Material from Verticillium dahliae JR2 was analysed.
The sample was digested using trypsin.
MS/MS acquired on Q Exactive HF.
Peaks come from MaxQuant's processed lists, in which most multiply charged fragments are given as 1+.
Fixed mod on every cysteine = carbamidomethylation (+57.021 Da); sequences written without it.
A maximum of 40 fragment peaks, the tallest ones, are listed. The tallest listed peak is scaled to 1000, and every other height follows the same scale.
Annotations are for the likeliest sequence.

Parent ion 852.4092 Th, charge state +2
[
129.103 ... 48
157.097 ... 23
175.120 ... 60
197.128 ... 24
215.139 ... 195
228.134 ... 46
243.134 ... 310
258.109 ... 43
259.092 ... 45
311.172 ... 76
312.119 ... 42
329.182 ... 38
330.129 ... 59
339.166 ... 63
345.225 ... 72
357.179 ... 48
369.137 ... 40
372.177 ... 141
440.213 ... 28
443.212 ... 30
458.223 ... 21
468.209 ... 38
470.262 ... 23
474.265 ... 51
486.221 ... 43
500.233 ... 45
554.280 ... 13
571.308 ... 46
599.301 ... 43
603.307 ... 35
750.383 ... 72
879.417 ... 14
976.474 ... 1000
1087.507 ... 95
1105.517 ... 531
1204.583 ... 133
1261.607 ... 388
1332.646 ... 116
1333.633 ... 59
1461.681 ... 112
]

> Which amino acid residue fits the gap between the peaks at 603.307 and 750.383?
A gap of 147.076 fits phenylalanine (F), residue mass 147.068.

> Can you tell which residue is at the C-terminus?
Arginine (R)

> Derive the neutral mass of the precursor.
Multiplying (m/z − 1.00728) by 2 gives a neutral mass of 1702.804 Da.

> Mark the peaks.
y1 = 175.120, y3 = 345.225, y4 = 474.265, y5 = 603.307, y6 = 750.383, y7 = 879.417, y7 2+ = 440.213, y8 = 976.474, y9 = 1105.517, y10 = 1204.583, y11 = 1261.607, y12 = 1332.646, y13 = 1461.681, b2 = 243.134, b3 = 372.177, b4 = 443.212, b5 = 500.233, b6 = 599.301, y9-H2O = 1087.507, a2 = 215.139, a6 = 571.308, internal-GV-CO = 129.103, internal-GV = 157.097, internal-AGV = 228.134, internal-EAG = 258.109, internal-EE = 259.092, internal-EEA-H2O = 312.119, internal-EEA = 330.129, internal-EAGV = 357.179

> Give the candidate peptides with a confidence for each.
LEEAGVEPEFEEGIR (prob. 99%)

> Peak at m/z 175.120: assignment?
What appears at m/z 175.120 is y1, namely the last residue (R), charge 1+.

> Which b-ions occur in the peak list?
b2, b3, b4, b5 and b6.

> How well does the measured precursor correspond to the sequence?
The calculated m/z is 852.4098, so the error is -0.7 ppm.